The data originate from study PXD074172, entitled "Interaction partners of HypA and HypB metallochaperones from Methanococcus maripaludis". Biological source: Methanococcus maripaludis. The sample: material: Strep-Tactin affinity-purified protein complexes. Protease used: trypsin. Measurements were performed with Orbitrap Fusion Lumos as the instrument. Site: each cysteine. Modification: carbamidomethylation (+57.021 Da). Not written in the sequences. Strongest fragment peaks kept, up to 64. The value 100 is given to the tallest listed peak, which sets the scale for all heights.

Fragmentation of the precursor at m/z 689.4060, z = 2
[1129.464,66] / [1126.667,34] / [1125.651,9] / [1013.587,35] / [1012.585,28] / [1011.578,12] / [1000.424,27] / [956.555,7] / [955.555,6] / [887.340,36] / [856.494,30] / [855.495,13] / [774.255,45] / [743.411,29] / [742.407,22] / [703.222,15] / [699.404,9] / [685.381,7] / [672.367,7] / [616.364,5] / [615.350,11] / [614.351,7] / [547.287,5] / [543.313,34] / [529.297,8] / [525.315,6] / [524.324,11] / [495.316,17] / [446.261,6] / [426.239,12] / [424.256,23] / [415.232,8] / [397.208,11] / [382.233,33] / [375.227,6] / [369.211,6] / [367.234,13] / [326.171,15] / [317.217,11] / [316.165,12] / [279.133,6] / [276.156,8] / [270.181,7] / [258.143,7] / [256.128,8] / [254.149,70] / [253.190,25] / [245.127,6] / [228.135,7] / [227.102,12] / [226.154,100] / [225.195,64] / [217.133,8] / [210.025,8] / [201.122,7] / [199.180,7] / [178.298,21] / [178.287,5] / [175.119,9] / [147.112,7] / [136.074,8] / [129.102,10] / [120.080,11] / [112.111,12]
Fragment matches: 147.112 is y1, 317.217 is y3, 446.261 is y4, 543.313 is y5, 614.351 is y6, 685.381 is y7, 742.407 is y8, 855.495 is y9, 1011.578 is y11, 254.149 is b2, 367.234 is b3, 424.256 is b4, 129.102 is y1-H2O, 201.122 is y2-NH3, 226.154 is a2, 270.181 is int. IGV, 326.171 is int. PEV, 397.208 is int. APEV
Best candidate: [Delta:H(2)C(2)]-NIIGVIGAAPEVAK, highly likely
Error: -3.8 ppm
Precursor neutral mass: 1376.797 Da